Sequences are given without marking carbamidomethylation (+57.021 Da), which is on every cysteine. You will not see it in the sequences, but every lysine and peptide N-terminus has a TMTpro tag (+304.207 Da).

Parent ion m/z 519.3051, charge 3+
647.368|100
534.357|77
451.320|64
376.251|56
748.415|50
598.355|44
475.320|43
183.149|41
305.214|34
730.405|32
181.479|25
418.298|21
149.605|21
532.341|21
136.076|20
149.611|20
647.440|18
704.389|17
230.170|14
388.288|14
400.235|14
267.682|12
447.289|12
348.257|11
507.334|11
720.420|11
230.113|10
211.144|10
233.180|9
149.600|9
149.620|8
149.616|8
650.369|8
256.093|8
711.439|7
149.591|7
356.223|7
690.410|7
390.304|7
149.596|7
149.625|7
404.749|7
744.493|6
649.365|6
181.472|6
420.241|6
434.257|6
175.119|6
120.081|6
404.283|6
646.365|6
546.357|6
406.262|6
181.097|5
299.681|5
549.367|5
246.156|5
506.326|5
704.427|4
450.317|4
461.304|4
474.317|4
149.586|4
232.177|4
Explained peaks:
451.320,y1
598.355,y2
299.681,y2++
711.439,y3
356.223,y3++
404.749,y4++
376.251,b1
475.320,b2
532.341,b3
647.368,b4
748.415,b5
534.357,y2-CH4SO
267.682,y2-CH4SO++
647.440,y3-CH4SO
744.493,y4-CH4SO
730.405,b5-H2O
348.257,a1
720.420,a5
183.149,internal-PI-CO
211.144,internal-PI
305.214,tag ion
Rank 1: AVGDTPIM[Oxidation]K
Confidence: 99%
Alternatives: none found
Modifications: oxidation on M8
Chemical formula: C56[13C]14H120N12[15N]4O20S
Mass error: -0.1 ppm
Bond coverage: 8 of 8
Observed mass: 1554.893 Da

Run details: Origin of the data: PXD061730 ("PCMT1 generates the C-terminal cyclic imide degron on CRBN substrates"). Species in the dataset: Homo sapiens and Mus musculus. enzyme=trypsin. How were the spectra acquired? On Orbitrap Eclipse, using HCD.